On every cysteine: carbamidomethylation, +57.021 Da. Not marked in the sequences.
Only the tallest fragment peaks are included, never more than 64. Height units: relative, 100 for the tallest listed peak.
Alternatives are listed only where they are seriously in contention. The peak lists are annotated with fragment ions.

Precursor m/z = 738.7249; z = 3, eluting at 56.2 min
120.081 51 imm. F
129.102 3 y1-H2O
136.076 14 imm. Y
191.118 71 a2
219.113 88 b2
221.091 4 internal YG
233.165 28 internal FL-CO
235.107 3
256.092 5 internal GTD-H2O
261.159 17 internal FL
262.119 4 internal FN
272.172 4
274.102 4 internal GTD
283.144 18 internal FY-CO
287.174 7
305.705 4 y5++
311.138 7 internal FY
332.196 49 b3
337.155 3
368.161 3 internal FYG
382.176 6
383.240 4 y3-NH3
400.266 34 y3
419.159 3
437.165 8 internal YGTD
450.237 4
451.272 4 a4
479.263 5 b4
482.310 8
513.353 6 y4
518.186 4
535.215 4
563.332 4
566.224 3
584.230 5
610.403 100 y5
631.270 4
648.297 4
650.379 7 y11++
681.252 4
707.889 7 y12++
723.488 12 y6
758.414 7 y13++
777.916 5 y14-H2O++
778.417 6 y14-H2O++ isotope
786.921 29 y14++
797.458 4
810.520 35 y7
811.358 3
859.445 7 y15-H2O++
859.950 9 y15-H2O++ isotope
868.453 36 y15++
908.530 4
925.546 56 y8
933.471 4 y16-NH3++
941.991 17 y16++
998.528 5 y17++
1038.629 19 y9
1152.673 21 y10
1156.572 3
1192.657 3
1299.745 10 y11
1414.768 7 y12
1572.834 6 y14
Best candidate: AFLFYGTDFNIDSLPLPRK
Match confidence: 99%
Elemental formula: C106H156N24O28
Precursor mass error: +0.4 ppm
Explained intensity: 90%
Bonds covered: 15 of 18
Precursor neutral mass: 2213.153 Da

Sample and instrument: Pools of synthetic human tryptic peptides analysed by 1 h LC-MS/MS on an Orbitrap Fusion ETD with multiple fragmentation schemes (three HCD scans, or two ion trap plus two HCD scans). Experimental condition: run type: standard. Acquired with HCD fragmentation. Source: synthetic peptides.